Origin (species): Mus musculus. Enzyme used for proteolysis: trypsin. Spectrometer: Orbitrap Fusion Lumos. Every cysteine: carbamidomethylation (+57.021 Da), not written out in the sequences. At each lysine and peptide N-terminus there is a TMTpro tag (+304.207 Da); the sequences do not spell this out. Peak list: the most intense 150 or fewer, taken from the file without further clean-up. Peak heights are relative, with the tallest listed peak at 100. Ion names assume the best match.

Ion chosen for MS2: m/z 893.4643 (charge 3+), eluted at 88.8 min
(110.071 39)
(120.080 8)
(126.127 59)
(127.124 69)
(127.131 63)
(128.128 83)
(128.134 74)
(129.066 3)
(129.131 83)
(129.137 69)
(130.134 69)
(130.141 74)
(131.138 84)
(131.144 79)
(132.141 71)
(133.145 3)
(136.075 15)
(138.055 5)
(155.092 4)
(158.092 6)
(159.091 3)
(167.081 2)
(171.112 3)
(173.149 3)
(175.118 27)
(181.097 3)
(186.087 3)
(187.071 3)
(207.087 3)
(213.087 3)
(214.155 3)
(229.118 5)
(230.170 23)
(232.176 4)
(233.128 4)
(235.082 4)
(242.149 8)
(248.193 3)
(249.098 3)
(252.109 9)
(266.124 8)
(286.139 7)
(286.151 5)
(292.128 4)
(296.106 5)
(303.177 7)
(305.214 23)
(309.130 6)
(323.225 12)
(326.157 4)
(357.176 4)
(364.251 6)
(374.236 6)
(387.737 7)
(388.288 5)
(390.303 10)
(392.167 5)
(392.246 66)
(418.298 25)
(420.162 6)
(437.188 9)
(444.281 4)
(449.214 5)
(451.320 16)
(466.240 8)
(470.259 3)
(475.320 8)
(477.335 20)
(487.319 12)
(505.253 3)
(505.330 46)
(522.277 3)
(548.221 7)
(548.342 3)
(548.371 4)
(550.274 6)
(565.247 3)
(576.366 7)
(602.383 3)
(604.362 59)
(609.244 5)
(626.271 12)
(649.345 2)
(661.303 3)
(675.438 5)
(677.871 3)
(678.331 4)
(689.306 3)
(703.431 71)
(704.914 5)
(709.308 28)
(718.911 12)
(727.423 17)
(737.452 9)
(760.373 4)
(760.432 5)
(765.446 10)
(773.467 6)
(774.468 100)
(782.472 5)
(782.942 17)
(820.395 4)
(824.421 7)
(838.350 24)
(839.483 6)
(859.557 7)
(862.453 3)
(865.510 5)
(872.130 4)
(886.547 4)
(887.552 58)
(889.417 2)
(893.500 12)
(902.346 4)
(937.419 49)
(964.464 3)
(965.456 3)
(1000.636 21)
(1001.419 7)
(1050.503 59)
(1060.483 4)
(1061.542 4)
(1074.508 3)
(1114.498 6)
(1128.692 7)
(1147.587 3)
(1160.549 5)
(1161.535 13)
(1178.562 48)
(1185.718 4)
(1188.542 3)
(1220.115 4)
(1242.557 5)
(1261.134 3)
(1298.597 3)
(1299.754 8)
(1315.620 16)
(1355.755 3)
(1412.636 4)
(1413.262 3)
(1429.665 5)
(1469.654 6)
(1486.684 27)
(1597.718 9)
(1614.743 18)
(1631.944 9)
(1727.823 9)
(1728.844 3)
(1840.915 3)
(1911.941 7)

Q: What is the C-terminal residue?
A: R (arginine).

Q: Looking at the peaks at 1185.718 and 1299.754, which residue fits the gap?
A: The gap equals 114.036 and corresponds to asparagine (N), which has a residue mass of 114.043.

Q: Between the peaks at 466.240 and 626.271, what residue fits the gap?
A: The residue mass of cysteine (C) with carbamidomethylation is 160.031, which matches the gap of 160.031.

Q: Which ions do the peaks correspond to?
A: [(110.071, "imm H"), (126.127, "tag reporter"), (127.124, "tag reporter"), (127.131, "tag reporter"), (128.128, "tag reporter"), (128.134, "tag reporter"), (129.131, "tag reporter"), (129.137, "tag reporter"), (130.134, "tag reporter"), (130.141, "tag reporter"), (131.138, "tag reporter"), (131.144, "tag reporter"), (132.141, "tag reporter"), (133.145, "tag reporter"), (136.075, "imm Y"), (158.092, "y1-NH3"), (171.112, "VA internal"), (175.118, "y1"), (186.087, "QG internal"), (187.071, "GE internal"), (214.155, "LQ-CO internal"), (229.118, "EV internal"), (242.149, "LQ internal"), (252.109, "NH internal"), (266.124, "HQ internal"), (286.139, "GEV internal"), (286.151, "y2-NH3"), (292.128, "YQ internal"), (303.177, "y2"), (305.214, "intact tag"), (309.130, "GNH internal"), (357.176, "GEVA internal"), (390.303, "a1"), (418.298, "b1"), (437.188, "QGNH internal"), (449.214, "y3-NH3"), (466.240, "y3"), (470.259, "QIVE internal"), (475.320, "b2"), (576.366, "a3"), (604.362, "b3"), (609.244, "y4-NH3"), (626.271, "y4"), (675.438, "a4"), (703.431, "b4"), (709.308, "y5-CH4SO"), (718.911, "b11²⁺"), (774.468, "b5"), (782.942, "b12²⁺"), (838.350, "y6-CH4SO"), (839.483, "b13²⁺"), (859.557, "a6"), (872.130, "prec-CH4SO³⁺"), (887.552, "b6"), (902.346, "y6"), (937.419, "y7-CH4SO"), (1000.636, "b7"), (1001.419, "y7"), (1050.503, "y8-CH4SO"), (1114.498, "y8"), (1128.692, "b8"), (1178.562, "y9-CH4SO"), (1185.718, "b9"), (1242.557, "y9"), (1299.754, "b10"), (1315.620, "y10-CH4SO"), (1429.665, "y11-CH4SO"), (1486.684, "y12-CH4SO"), (1614.743, "y13-CH4SO"), (1727.823, "y14-CH4SO"), (1840.915, "y15-CH4SO"), (1911.941, "y16-CH4SO")]

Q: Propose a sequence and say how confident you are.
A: LGEVALLQGNHQIVEM(+15.99)CYQR (prob. 99%)